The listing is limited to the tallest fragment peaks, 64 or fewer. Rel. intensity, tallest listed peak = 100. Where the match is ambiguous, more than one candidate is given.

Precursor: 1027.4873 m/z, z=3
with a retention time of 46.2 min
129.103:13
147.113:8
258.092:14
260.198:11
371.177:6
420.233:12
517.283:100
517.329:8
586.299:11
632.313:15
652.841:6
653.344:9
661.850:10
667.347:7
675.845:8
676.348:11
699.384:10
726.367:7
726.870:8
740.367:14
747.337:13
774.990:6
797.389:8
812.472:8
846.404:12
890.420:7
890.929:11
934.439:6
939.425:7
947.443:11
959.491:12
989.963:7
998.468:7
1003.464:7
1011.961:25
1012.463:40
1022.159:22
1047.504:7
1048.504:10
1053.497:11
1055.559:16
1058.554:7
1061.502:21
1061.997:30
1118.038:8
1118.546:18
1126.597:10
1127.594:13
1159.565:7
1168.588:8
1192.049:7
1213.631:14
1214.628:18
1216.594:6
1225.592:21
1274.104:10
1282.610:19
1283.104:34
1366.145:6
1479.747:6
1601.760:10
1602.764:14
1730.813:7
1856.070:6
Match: SRVNEILNEASHEGGGENEVLVDDPC[+57.0215]LK
Confidence: high, 99%
Cleavages seen: 20 of 27; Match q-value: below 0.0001; Source protein: SPARC (LOC113493345, A0A7E5VFQ8); Position in protein: 74-101; Species: Trichoplusia ni
Interpreted peaks:
129.103:13 "y1-H2O"
147.113:8 "y1"
258.092:14 "internal PC[+57.0215]"
260.198:11 "y2"
371.177:6 "internal PC[+57.0215]L"
420.233:12 "y3"
517.283:100 "y4"
517.329:8 "?"
586.299:11 "b5"
632.313:15 "y5"
652.841:6 "?"
653.344:9 "?"
661.850:10 "?"
667.347:7 "?"
675.845:8 "b12 2+"
676.348:11 "b12 2+ iso1"
699.384:10 "b6"
726.367:7 "?"
726.870:8 "?"
740.367:14 "b13 2+"
747.337:13 "y6"
774.990:6 "?"
797.389:8 "b15 2+"
812.472:8 "b7"
846.404:12 "y7"
890.420:7 "b17 2+"
890.929:11 "b17 2+ iso1"
934.439:6 "y17 2+"
939.425:7 "?"
947.443:11 "b18 2+"
959.491:12 "y8"
989.963:7 "?"
998.468:7 "?"
1003.464:7 "b19-NH3 2+"
1011.961:25 "b19 2+"
1012.463:40 "b19 2+ iso1"
1022.159:22 "?"
1047.504:7 "?"
1048.504:10 "?"
1053.497:11 "?"
1055.559:16 "b9"
1058.554:7 "y9"
1061.502:21 "b20 2+"
1061.997:30 "b20 2+ iso1"
1118.038:8 "b21 2+"
1118.546:18 "b21 2+ iso1"
1126.597:10 "b10"
1127.594:13 "b10 iso1"
1159.565:7 "?"
1168.588:8 "?"
1192.049:7 "?"
1213.631:14 "b11"
1214.628:18 "b11 iso1"
1216.594:6 "b23-NH3 2+"
1225.592:21 "?"
1274.104:10 "b24-NH3 2+"
1282.610:19 "b24 2+"
1283.104:34 "b24 2+ iso1"
1366.145:6 "?"
1479.747:6 "b13"
1601.760:10 "y15"
1602.764:14 "y15 iso1"
1730.813:7 "y16"
1856.070:6 "?"

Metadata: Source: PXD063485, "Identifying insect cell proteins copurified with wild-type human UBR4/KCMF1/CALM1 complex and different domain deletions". Origin (species): Trichoplusia ni. Cleaved with trypsin. Acquired on Orbitrap Exploris 480 with HCD.